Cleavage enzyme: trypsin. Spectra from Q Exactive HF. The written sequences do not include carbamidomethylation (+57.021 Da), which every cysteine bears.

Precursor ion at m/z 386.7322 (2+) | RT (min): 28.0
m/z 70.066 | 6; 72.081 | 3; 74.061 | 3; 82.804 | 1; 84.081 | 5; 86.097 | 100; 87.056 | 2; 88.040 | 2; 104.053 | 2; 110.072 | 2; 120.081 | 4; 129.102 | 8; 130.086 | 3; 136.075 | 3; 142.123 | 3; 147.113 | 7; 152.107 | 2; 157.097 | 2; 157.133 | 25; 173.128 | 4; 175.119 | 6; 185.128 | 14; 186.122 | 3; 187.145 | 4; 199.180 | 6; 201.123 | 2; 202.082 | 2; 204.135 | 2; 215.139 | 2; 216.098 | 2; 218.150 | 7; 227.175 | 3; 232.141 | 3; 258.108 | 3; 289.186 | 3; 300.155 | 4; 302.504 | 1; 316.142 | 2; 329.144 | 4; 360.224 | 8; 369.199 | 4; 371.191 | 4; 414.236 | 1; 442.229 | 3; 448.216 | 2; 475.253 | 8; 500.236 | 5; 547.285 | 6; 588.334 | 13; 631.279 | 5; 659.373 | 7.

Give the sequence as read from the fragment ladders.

Precursor record: m/z 386.7322 | charge 2+ | neutral mass 771.450 Da.

y series, reading in from the C-terminus, initial value water plus a proton (19.018):
y1 147.113: +128.095 = K
y2 218.150: +71.037 = A
y3 289.186: +71.036 = A
y4 360.224: +71.038 = A
y5 475.253: +115.029 = D
y6 588.334: +113.081 = L/I
y7 659.373: +71.039 = A
From the last y ion up to MH+: 113.08 = L/I

Spectrum assigned to LAIDAAAK (calc. 771.449 Da). Caveat: nothing in these steps tells L from I.

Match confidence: almost certain
Explained peaks: y1+ +K = 147.113 | y2+ +A = 218.150 | y3+ +A = 289.186 | y4+ +A = 360.224 | y5+ +D = 475.253 | y6+ +I = 588.334 | y7+ +A = 659.373 | b2+ +LA = 185.128 | y1-H2O+ = 129.102 | y1-NH3+ = 130.086 | y2-NH3+ = 201.123 | a2+ = 157.133 | internal DAA = 258.108 | internal AID = 300.155 | internal DAAA = 329.144 | internal AIDA = 371.191 | imm(K-NH3) = 84.081 | imm(L/I) = 86.097 | imm(D) = 88.040